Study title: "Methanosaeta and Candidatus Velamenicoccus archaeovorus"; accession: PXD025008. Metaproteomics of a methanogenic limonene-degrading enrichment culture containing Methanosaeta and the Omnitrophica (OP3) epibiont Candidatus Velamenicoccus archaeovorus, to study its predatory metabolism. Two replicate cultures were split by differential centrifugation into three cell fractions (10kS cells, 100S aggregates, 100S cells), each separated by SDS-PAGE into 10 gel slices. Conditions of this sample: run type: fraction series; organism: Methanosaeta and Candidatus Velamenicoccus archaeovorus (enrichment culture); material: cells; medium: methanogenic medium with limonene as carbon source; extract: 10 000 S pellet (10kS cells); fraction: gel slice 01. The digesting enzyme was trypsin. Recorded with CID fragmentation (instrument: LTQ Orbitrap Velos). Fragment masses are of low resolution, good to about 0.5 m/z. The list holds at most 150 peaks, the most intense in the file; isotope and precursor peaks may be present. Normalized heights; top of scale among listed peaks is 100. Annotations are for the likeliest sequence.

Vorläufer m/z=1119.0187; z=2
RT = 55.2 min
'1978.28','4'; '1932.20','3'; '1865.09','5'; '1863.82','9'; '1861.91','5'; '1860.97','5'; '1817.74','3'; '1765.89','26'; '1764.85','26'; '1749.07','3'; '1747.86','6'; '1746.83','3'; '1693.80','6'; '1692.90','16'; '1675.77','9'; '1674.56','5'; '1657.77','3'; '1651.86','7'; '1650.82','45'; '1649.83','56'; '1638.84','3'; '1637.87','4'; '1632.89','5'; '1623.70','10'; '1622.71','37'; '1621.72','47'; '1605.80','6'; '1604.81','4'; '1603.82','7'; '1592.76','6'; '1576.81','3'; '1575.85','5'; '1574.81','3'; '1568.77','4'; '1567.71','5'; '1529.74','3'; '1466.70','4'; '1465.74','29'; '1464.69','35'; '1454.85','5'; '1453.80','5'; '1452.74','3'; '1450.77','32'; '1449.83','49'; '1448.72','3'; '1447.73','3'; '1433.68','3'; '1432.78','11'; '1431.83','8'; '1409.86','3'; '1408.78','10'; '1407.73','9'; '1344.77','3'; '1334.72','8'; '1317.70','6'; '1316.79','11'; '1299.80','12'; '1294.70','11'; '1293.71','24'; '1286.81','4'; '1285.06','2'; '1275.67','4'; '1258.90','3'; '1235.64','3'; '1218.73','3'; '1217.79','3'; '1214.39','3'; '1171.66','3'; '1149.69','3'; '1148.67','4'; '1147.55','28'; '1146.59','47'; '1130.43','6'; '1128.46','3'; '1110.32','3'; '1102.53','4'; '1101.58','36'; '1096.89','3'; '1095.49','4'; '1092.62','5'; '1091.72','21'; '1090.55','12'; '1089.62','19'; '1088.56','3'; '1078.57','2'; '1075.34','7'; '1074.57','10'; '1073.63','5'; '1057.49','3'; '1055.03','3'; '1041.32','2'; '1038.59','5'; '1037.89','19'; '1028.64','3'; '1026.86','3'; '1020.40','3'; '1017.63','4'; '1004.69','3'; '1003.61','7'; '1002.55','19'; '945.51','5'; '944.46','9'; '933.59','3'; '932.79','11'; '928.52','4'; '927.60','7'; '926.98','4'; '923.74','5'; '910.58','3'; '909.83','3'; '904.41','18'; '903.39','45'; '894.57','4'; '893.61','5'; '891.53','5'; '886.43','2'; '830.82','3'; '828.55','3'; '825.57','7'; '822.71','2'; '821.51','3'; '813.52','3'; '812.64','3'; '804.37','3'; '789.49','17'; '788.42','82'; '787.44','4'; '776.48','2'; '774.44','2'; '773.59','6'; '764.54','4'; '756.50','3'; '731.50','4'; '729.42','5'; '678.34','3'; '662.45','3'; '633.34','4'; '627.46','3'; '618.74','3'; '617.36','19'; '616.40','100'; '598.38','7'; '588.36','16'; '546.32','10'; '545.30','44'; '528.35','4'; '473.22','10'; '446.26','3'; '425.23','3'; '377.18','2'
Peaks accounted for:
y3 +AMR 377.18
y5 +PA 545.30
y6 +A 616.40
y7 +D 731.50
y8 +G 788.42
y9 +D 903.39
y10 +V 1002.55
y11 +S 1089.62
y12 +G 1146.59
y13 +F 1293.71
y14 +N 1407.73
y15 +G 1464.69
y16 +Q 1592.76
y17 +G 1649.83
y18 +D 1764.85
y19 +V 1863.82
y19(2+) 932.79
y21(2+) +PL 1037.89
b4 473.22
b5 +D 588.36
b7 +GQ 773.59
b9 +GN 944.46
b10 +F 1091.72
b12 +GS 1235.64
b13 +V 1334.72
b14 +D 1449.83
b16 +GD 1621.72
b17 +A 1692.90
b19 +PA 1860.97
y5-17 528.35
y6-18 598.38
y9-17 886.43
y13-18 1275.67
y15-17 1447.73
y16-18 1574.81
y16-17 1575.85
y18-18 1746.83
y18-17 1747.86
b6-18 627.46
b7-17 756.50
b8-17 813.52
b10-18 1073.63
b10-17 1074.57
b13-18 1316.79
b14-18 1431.83
b14-17 1432.78
b16-18 1603.82
b17-17 1675.77
y5 13C 546.32
b7 13C 774.44
y8 13C 789.49
y9 13C 904.41
b9 13C 945.51
y10 13C 1003.61
y11 13C 1090.55
b10 13C 1092.62
y12 13C 1147.55
y13 13C 1294.70
b14-17 13C 1433.68
y15-17 13C 1448.72
b14 13C 1450.77
y15 13C 1465.74
y16-17 13C 1576.81
b16 13C 1622.71
y17 13C 1650.82
b17 13C 1693.80
y18 13C 1765.89
b19 13C 1861.91
Top candidate: YPLVDGQGNFGSVDGDAPAAMR
Confidence in the match: 0.99
Next best: none found
Elemental formula: C96H145N27O33S
Theoretical neutral mass: 2236.0219 Da
Bond coverage: 17 of 21
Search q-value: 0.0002
Residues whose order the peaks leave open: P2-L3, P18-A19, A20-R22